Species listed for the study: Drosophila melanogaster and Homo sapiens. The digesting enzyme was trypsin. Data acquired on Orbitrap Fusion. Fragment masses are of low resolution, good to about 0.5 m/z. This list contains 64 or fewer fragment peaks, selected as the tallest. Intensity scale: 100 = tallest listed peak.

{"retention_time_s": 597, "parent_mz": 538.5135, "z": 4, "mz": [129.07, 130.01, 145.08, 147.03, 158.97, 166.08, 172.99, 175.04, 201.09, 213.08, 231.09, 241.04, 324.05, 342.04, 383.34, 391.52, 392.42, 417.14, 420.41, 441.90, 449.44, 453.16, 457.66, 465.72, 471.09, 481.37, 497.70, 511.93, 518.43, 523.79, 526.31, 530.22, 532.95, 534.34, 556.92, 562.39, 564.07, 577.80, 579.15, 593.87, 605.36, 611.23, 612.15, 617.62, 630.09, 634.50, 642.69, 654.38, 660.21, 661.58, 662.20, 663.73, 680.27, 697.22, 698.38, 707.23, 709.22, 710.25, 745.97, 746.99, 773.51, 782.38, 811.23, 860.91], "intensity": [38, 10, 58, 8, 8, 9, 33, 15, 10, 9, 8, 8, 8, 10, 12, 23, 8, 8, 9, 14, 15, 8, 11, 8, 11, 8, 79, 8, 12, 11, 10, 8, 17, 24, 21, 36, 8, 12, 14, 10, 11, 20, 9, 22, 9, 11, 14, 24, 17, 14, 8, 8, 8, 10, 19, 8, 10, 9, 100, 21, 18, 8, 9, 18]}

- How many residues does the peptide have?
  Residue count: 19.

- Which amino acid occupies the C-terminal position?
  That is arginine (R).

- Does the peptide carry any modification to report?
  No, there is none to report.

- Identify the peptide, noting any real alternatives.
  TAEETEPAAKPEDQPPERR (confidence 99%)

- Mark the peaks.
  y13++ at 745.97; y13+++ at 497.70; a2+ at 145.08; y9++ at 562.39; b2+ at 172.99; y5+ at 654.38; y15++ at 860.91; y1+ at 175.04; y12++ at 697.22; b8-H2O+ at 811.23; y6+ at 782.38